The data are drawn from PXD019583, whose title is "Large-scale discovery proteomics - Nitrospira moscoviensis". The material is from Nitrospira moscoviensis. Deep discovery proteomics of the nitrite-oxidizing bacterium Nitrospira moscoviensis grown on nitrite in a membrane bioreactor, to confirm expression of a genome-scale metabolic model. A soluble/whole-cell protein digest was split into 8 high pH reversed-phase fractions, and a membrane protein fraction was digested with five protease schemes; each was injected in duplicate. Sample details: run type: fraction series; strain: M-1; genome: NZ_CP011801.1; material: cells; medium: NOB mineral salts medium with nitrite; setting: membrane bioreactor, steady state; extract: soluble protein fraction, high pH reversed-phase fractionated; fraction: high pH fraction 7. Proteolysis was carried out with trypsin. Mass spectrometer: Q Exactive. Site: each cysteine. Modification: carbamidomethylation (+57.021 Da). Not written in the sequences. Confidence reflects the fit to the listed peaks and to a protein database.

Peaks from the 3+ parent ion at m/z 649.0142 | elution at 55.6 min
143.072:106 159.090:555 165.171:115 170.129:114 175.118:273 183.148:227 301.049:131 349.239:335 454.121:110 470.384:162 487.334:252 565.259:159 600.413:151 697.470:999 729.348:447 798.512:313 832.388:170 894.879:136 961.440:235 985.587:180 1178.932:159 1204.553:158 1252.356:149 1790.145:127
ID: LRDESQMTWTPLALKR [90%]
Monoisotopic mass: 1944.0251 Da
Mass error: -2.2 ppm
Share of listed intensity explained: 65%
Cleavages seen: 7 of 15
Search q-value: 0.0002
Protein match: Alpha,alpha-trehalose-phosphate synthase (UDP-forming) (NITMOv2_2494, A0A0K2GE99)
Neutral mass: 1944.021 Da
Order not shown by the fragments: L1-Q6, M7-T8, A13-K15
Peak labels: 159.090 [imm. W], 175.118 [y_1], 349.239 [y_6²⁺], 487.334 [y_4], 565.259 [b_9-H2O²⁺], 600.413 [y_5], 697.470 [y_6], 729.348 [b_6], 798.512 [y_7], 961.440 [b_8]